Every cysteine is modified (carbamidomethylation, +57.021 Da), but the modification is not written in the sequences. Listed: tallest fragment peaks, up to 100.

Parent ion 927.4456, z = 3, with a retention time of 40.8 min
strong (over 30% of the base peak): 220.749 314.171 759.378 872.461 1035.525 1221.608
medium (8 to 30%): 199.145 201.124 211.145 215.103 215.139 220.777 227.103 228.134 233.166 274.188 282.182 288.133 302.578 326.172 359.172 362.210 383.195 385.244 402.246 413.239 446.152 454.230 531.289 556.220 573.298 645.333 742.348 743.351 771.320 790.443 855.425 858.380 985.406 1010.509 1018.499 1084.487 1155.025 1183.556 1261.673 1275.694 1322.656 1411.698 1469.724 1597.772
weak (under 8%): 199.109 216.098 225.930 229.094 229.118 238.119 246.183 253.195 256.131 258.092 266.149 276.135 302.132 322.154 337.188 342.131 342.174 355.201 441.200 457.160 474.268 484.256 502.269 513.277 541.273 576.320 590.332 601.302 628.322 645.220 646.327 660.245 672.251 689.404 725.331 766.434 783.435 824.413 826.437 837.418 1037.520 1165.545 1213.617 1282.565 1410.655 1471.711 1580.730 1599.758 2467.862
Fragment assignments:
- y2 +VR, 274.188
- y3 +Q, 402.246
- y4 +E, 531.289
- y4++, 266.149
- y5 +N, 645.333
- y6 +N, 759.378
- y7 +I, 872.461
- y8 +Y, 1035.525
- y9 +W, 1221.608
- y10 +T, 1322.656
- y11 +F, 1469.724
- y12 +Q, 1597.772
- b2 +VV, 199.145
- b3 +D, 314.171
- b4 +V, 413.239
- b6 +SQ, 628.322
- b7 +D, 743.351
- b8 +D, 858.380
- b10 +PE, 1084.487
- b11 +V, 1183.556
- y4-H2O, 513.277
- y6-NH3, 742.348
- y7-NH3, 855.425
- y8-NH3, 1018.499
- y12-NH3, 1580.730
- b11-H2O, 1165.545
- a4, 385.244
- PE-CO internal, 199.109
- EV-CO internal, 201.124
- VD internal, 215.103
- SQ internal, 216.098
- PE internal, 227.103
- VQ internal, 228.134
- NN internal, 229.094
- EV internal, 229.118
- QF internal, 276.135
- TW internal, 288.133
- PEV internal, 326.172
- DPE internal, 342.131
- DPEV internal, 441.200
- SQDD internal, 446.152
- PEVQ internal, 454.230
- DDPE internal, 457.160
- PEVQF internal, 601.302
Sequence: VVDVSQDDPEVQFTWYINNEQVR [99%]
Formula: C123H182N32O42
Calculated mass: 2779.3089 Da
Error: +2.2 ppm
Cleavages seen: 18 of 22
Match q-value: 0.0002
Measured neutral mass: 2779.315 Da
Stretches of unproven order: S5-Q6, P9-E10, V22-R23

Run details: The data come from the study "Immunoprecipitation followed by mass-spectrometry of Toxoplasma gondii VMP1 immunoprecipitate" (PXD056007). Sample source (organism): Toxoplasma gondii RH. The study identifies interaction partners of the Toxoplasma gondii protein VMP1. Anti-HA immunoprecipitates from parasites expressing auxin-degradable, HA-tagged VMP1 (not treated with auxin) were compared with immunoprecipitates from the untagged parental line, in three experiments each. The digestion used trypsin. These are HCD spectra acquired on Q Exactive HF.